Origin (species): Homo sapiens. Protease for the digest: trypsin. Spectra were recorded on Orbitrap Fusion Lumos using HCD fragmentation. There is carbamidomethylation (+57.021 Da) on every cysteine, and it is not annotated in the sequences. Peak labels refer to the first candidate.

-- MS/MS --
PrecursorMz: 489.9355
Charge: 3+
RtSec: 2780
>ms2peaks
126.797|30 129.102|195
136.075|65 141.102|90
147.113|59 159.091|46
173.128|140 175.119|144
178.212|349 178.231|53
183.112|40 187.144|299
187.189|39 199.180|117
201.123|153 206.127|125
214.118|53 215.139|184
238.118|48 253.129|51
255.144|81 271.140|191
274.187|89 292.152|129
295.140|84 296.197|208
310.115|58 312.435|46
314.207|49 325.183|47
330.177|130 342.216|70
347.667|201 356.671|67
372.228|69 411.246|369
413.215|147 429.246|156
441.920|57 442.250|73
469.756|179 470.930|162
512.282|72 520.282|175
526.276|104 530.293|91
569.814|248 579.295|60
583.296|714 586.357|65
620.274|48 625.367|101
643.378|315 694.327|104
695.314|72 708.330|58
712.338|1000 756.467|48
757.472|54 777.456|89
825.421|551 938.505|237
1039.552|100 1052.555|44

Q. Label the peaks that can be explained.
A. [(712.338, "y6"), (583.296, "y5"), (825.421, "y7"), (411.246, "y3"), (643.378, "b5"), (187.144, "internal TL-CO"), (569.814, "y10++"), (938.505, "y8"), (296.197, "internal VTL-H2O"), (347.667, "y6-H2O++"), (215.139, "internal TL"), (469.756, "y8++"), (520.282, "y9++"), (429.246, "b3"), (201.123, "internal VT"), (413.215, "y7++"), (175.119, "y1"), (173.128, "internal VT-CO"), (330.177, "b2"), (292.152, "y5++"), (206.127, "y3++"), (526.276, "y4"), (694.327, "y6-H2O"), (625.367, "b5-H2O"), (1039.552, "y9"), (530.293, "b4"), (274.187, "y2"), (512.282, "b4-H2O"), (695.314, "y6-NH3"), (342.216, "internal K[GG]V"), (356.671, "y6++"), (310.115, "internal GDH"), (314.207, "internal VTL"), (756.467, "b6"), (183.112, "internal VT-H2O")]

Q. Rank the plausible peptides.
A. SK[GG]VTLLEGDHVR
How sure: 0.99

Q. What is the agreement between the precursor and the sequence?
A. Computed m/z 489.9353, giving +0.4 ppm error.

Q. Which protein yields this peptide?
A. Cold shock domain-containing protein E1 (CSDE1, O75534), residues 306 to 317.

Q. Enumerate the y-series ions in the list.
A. y1, y2, y3, y4, y5, y6, y7, y8, y9 and y10.

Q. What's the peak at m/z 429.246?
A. The peak at m/z 429.246 belongs to b3, i.e. the first 3 residues (SKV), charge 1+.